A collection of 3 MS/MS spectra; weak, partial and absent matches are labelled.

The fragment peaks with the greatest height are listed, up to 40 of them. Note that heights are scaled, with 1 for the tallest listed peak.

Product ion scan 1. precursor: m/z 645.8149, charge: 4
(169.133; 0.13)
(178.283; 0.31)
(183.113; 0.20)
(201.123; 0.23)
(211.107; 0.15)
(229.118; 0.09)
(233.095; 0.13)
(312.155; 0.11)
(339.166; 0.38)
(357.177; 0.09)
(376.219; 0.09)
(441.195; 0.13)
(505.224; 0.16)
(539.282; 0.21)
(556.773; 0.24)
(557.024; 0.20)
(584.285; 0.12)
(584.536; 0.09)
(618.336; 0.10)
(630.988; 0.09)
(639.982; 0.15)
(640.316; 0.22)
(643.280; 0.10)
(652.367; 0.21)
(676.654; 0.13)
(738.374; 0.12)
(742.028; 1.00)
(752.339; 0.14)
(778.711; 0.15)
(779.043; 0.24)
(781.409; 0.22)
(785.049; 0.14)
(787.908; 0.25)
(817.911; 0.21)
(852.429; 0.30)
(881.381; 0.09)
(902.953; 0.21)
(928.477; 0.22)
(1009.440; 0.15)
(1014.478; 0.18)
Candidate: EVQPVDMFPHTNHVEC[+71.0371]C[+71.0371]VLIK
Estimated confidence: 0.60
Observed mass: 2579.230 Da
Marked peaks: y13++ 817.911, y16++ +DMF 1014.478, y16+++ 676.654, y18+++ +PV 742.028, y18++++ 556.773, b2 +EV 229.118, b3 +Q 357.177, b2-H2O 211.107, b3-H2O 339.166, a2 201.123, int. PVD 312.155, y18++++ isotope 557.024

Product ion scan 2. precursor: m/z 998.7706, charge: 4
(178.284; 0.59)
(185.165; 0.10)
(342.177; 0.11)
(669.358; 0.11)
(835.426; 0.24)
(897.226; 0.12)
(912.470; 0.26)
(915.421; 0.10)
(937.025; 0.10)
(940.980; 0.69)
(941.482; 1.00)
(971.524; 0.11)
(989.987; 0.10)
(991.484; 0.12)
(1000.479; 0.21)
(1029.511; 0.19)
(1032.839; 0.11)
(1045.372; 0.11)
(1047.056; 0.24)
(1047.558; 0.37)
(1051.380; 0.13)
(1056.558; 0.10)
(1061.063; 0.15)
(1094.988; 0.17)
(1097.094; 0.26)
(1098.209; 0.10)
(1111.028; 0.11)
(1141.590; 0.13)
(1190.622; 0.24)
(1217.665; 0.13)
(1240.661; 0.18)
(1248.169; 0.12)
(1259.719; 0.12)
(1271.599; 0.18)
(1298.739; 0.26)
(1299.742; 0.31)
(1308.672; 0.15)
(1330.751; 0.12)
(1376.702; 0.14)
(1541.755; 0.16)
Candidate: LAEQAGVDMILVGDSLGMVVLGLDSTVGVTVADMIHHTK
Estimated confidence: 0.60
Observed mass: 3991.053 Da
Marked peaks: y12 1308.672, y17++ 912.470, y18++ +G 940.980, y20++ +VL 1047.056, y23++ +GMV 1190.622, y27++ 1376.702, b7 669.358, b9 +DM 915.421, b11 +IL 1141.590, b12 +V 1240.661, y18++ isotope 941.482, y20++ isotope 1047.558

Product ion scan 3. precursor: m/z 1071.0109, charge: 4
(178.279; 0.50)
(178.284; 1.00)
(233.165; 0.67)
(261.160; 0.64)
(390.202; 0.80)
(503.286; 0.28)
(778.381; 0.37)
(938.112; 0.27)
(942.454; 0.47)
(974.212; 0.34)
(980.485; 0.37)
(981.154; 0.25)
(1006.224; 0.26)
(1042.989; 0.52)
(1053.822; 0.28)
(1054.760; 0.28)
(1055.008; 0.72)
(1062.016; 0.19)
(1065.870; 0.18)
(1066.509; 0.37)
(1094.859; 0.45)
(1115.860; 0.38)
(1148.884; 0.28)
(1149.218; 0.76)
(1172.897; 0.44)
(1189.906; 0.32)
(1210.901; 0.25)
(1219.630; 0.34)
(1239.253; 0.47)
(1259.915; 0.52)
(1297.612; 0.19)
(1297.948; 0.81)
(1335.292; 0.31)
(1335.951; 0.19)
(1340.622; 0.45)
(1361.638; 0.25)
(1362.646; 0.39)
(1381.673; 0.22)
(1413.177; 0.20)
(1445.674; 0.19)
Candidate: no reliable match
Observed mass: 4280.014 Da

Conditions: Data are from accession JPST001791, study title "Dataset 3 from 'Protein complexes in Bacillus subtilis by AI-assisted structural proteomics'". This sample is of Bacillus subtilis subsp. subtilis str. 168 origin. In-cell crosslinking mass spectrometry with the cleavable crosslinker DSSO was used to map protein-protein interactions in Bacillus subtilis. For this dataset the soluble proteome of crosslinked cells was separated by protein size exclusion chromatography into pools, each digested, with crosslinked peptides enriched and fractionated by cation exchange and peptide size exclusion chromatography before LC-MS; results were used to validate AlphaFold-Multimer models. Recorded for this sample: strain: 168; material: cells, soluble proteome; treatment: in-cell crosslinking with DSSO; extract: crosslinked peptides enriched by cation exchange and size exclusion chromatography. For digestion, trypsin was used. Acquisition instrument: Orbitrap Fusion Lumos.